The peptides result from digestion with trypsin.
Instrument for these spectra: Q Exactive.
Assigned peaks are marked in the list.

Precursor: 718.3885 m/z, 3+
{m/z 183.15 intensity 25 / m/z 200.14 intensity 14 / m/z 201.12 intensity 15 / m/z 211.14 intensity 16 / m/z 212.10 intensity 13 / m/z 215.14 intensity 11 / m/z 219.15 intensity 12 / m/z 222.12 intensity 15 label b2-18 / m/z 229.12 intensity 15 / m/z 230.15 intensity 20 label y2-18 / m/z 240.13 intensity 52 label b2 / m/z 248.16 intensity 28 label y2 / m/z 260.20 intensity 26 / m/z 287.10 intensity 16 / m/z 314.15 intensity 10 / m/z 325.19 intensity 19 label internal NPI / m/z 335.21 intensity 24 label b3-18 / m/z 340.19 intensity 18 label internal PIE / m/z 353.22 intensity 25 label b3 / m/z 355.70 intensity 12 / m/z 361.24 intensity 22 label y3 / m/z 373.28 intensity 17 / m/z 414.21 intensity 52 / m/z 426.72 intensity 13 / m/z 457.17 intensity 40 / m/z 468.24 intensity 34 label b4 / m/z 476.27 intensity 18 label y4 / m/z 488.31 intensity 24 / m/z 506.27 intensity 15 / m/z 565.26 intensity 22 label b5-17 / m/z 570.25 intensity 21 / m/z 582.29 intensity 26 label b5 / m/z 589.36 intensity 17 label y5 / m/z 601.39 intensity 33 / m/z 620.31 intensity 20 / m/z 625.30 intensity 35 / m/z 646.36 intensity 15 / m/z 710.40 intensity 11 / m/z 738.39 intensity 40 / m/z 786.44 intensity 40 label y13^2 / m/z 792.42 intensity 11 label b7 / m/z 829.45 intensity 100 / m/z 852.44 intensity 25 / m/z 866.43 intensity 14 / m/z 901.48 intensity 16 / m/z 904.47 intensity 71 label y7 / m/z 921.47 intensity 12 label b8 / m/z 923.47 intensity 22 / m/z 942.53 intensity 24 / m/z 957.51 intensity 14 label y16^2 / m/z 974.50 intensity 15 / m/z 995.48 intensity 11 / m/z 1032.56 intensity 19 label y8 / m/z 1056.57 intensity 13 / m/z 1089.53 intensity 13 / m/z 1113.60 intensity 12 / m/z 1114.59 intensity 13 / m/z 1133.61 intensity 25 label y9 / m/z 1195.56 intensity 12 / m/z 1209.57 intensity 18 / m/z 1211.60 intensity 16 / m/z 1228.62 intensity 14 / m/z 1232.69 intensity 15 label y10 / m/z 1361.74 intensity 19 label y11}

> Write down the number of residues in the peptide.
18 residues in total.

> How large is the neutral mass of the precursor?
2152.144 Da = 3 × (m/z − 1.00728).

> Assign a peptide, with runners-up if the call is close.
[Gln->pyro-Glu]-QKLDNPIEVTKWEIDLTK
Probability: 99%

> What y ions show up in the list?
y2, y3, y4, y5, y7, y8, y9, y10, y11, y13 and y16.

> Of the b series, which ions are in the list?
b2, b3, b4, b5, b7 and b8.